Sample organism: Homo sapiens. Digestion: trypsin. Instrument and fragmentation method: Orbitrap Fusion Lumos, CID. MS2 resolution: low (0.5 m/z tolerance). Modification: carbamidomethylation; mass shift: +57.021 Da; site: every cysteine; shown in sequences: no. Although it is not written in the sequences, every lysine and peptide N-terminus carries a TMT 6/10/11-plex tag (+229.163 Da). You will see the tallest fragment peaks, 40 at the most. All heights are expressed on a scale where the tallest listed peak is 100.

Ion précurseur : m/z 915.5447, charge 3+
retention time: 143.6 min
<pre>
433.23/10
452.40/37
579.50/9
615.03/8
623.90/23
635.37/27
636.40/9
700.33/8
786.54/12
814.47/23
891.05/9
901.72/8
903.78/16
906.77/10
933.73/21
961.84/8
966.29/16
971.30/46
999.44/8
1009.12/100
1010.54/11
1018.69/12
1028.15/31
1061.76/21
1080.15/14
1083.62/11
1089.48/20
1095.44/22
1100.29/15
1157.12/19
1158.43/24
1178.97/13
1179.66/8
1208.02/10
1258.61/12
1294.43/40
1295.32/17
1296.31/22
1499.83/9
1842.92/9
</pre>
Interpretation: TVGVNNPVFLLDEVDKLGK
How sure: firm, 99%
Could also be: none
Elemental formula: C117[13C]12H213N26[15N]3O35 | Mass error: +1.1 ppm | Bond coverage: 12 of 18 | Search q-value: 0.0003 | Protein: Lon protease homolog 2, peroxisomal (LONP2, Q86WA8) | Precursor neutral mass: 2743.612 Da | Stretches of unproven order: G3-V4, P7-V8, L10-D12, E13-V14, G18-K19
Peak labels: y2 433.23; y4^2 452.40; b9^2 579.50; y7^2 623.90; b5 700.33; b6 or b13^2 814.47; y4 903.78; y13^2 966.29; b8 1010.54; y5 1018.69; y15^2 1080.15; b16^2 1100.29; b17^2 1157.12; y17^2 1158.43; y18^2 1208.02